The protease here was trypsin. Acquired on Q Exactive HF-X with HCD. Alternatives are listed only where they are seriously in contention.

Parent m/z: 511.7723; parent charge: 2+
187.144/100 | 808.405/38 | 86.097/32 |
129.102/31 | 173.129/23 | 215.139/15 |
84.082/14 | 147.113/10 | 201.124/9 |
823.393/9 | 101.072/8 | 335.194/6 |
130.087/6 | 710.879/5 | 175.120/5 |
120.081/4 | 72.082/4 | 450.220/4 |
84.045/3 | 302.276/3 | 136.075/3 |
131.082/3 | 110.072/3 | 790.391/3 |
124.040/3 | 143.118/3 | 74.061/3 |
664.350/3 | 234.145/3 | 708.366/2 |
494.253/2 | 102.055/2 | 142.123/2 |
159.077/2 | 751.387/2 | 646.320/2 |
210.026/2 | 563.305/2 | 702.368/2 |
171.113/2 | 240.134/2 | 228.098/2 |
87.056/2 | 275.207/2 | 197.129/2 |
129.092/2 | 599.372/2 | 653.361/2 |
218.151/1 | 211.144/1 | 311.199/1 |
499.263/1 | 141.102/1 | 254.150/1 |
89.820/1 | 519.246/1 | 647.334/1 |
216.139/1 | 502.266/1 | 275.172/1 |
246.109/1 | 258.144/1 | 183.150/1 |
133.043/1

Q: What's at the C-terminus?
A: K, lysine.

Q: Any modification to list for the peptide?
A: No, nothing to report.

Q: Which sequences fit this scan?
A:
  TIGSTLDTSK 0.99

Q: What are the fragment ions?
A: 74.061 = a1+, 84.082 = K-NH3 immonium, 86.097 = L/I immonium, 129.102 = y1-H2O+, 130.087 = y1-NH3+, 143.118 = internal IG-CO, 147.113 = y1+, 171.113 = internal IG, 187.144 = a2+, 197.129 = b2-H2O+, 215.139 = b2+, 228.098 = internal GST-H2O, 234.145 = y2+, 240.134 = internal IGS-H2O, 246.109 = internal GST, 254.150 = b3-H2O+, 258.144 = internal IGS, 335.194 = y3+, 450.220 = y4+, 563.305 = y5+, 664.350 = y6+, 751.387 = y7+, 790.391 = y8-H2O+, 808.405 = y8+

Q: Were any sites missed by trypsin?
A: No.

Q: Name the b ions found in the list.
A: b2.